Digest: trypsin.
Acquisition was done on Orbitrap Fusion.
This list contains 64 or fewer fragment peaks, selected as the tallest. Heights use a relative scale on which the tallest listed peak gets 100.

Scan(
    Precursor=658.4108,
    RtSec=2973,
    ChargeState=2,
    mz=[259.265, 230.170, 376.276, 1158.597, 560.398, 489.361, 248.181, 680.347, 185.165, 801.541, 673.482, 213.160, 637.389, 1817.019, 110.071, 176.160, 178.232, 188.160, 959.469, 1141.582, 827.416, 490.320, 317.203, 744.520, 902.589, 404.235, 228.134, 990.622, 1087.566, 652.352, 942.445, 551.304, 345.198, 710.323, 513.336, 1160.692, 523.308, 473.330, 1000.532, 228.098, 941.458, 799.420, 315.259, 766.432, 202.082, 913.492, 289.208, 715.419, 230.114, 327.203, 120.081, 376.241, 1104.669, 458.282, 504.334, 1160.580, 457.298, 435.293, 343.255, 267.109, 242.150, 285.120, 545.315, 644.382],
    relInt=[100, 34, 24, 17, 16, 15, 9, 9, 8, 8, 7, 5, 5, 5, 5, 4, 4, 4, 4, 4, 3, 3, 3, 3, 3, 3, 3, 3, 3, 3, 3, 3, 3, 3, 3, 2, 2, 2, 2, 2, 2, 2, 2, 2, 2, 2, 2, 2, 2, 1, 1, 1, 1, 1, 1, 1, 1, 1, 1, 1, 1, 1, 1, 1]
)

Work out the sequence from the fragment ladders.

The precursor appears at m/z 658.4108 with charge 2+; its neutral mass is 1314.807 Da.

Take water plus a proton (19.018) as the start and read the y series from the C-terminus:
y1 376.276: +357.258 = K(+229.16)
y2 489.361: +113.085 = L/I
y3 560.398: +71.037 = A
y4 673.482: +113.084 = L/I
y5 744.520: +71.038 = A
y6 801.541: +57.021 = G
y7 902.589: +101.048 = T
Last y ion to whole peptide (MH+): 413.23 = a stretch that the mass alone does not identify

b series, reading in from the N-terminus, initial value a proton (1.007):
b2 213.160: +212.153 = maybe L/I + V; order not shown
b3 327.203: +114.043 = N

Joining the ladders at b 327.203 and y 902.589: 87.03 = S

Result: [212.153 Da]NSTGALALK(tmt), incomplete where a mass is shown. L is written for L/I.

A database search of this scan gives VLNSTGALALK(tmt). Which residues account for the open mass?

212.153: VL, 212.152 by calculation
Its calculated mass is 1314.807 Da, and the precursor gives 1314.807.

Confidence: 0.99
Peak annotations:
185.165  a2
213.160  b2
230.114  int(TGA)
230.170  cleaved tag
242.150  int(GAL)
327.203  b3
376.276  y1
489.361  y2
560.398  y3
673.482  y4
744.520  y5
801.541  y6
902.589  y7